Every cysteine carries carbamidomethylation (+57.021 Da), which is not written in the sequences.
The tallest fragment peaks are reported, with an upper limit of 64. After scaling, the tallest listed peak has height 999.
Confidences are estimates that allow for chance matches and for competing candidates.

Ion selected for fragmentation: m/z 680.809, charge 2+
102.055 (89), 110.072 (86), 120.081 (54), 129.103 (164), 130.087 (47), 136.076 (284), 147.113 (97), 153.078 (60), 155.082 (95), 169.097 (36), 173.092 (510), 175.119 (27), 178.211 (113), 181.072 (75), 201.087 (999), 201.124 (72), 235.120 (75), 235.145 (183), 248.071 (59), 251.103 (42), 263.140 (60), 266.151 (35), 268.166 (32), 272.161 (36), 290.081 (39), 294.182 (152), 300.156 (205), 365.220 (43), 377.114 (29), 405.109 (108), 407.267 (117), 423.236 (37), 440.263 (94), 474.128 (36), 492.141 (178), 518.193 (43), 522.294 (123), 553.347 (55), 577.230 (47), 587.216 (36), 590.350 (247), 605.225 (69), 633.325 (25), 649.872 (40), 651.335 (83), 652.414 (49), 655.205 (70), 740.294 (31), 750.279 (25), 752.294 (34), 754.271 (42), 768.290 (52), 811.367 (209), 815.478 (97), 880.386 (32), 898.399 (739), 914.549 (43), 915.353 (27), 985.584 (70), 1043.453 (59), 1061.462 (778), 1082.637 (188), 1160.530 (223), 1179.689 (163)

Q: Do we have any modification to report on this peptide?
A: The answer is no.

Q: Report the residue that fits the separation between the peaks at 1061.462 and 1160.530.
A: Peak-to-peak difference 99.068; matches valine (V), residue mass 99.068.

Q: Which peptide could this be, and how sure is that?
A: AEVYSCEDLFK
Confidence: confident, 99%

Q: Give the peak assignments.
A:
147.113  y1
294.182  y2
407.267  y3
522.294  y4
651.335  y5
811.367  y6
898.399  y7
1061.462  y8
1160.530  y9
201.087  b2
300.156  b3
129.103  y1-H2O
130.087  y1-NH3
633.325  y5-H2O
880.386  y7-H2O
1043.453  y8-H2O
173.092  a2
272.161  a3
235.145  VY-CO internal
248.071  SC internal
251.103  YS internal
263.140  VY internal
290.081  CE internal
377.114  SCE internal
405.109  CED internal
492.141  SCED internal
518.193  CEDL internal
102.055  imm(E)
120.081  imm(F)
136.076  imm(Y)

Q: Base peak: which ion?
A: The signal at m/z 201.087 is annotated b2: the first 2 residues (AE), charge 1+.

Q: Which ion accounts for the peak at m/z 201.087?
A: You are looking at b2 at m/z 201.087, which corresponds to the first 2 residues (AE), charge 1+.

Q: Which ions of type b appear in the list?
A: b2 and b3.